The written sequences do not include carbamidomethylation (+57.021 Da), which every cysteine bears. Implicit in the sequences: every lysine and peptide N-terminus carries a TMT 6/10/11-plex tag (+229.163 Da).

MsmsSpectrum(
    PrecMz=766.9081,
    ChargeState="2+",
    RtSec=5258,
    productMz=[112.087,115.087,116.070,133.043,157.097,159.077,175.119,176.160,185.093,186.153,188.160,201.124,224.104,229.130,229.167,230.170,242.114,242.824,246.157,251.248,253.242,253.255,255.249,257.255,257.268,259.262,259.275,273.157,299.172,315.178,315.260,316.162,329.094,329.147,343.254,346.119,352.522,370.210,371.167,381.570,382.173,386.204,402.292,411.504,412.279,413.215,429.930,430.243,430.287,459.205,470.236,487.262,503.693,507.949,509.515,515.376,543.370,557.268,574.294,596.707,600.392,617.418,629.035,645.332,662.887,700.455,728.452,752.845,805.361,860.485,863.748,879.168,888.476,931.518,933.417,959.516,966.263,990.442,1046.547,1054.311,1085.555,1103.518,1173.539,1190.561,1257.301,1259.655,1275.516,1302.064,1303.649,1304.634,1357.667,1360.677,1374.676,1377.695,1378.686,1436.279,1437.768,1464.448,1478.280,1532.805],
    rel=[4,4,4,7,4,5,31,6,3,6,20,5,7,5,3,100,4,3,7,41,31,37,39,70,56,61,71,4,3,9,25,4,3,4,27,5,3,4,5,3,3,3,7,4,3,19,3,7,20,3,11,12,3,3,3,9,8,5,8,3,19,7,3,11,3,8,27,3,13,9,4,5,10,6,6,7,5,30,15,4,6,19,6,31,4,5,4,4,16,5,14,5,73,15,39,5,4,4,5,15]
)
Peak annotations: {"Imm-R-NH3": 112.087, "Imm-C(cam)": 133.043, "y1": 175.119, "internal SGP-H2O": 224.104, "y2-NH3": 229.130, "whole tag": 230.170, "internal SGP": 242.114, "y2": 246.157, "internal LGQ": 299.172, "y3-H2O": 315.178, "a1": 315.260, "y3-NH3": 316.162, "internal SGPS": 329.147, "b1": 343.254, "internal GQC": 346.119, "internal SLGQ": 386.204, "a2": 402.292, "b2-H2O": 412.279, "y4-NH3": 413.215, "y4": 430.243, "b2": 430.287, "internal LGQC": 459.205, "y5-NH3": 470.236, "y5": 487.262, "a3": 515.376, "b3": 543.370, "y6-NH3": 557.268, "y6": 574.294, "b4": 600.392, "y7": 645.332, "a5": 700.455, "b5": 728.452, "y8": 805.361, "a6": 860.485, "b6": 888.476, "a7": 931.518, "y9": 933.417, "b7": 959.516, "y10": 990.442, "b8": 1046.547, "b9-H2O": 1085.555, "y11": 1103.518, "y12-NH3": 1173.539, "y12": 1190.561, "parent": 1532.805}
Leading candidate: LSLGQCASGPSAR
Assignment confidence: 99%
Mods: only the fixed ones
Formula: C60[13C]4H110N19[15N]O21S
Precursor error: +2.4 ppm
Explained intensity: 44%
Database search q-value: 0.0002

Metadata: In terms of species, the sample is from Mytilus galloprovincialis. Experimental condition: material: oocytes; multiplexed conditions: seawater control, DMSO 1.5 M, ethylene glycol 1.5 M, each cryoprotectant with flash freezing or monitored slow freezing; fraction: 6. The enzyme used for digestion was trypsin. Acquisition instrument: LTQ Orbitrap Elite.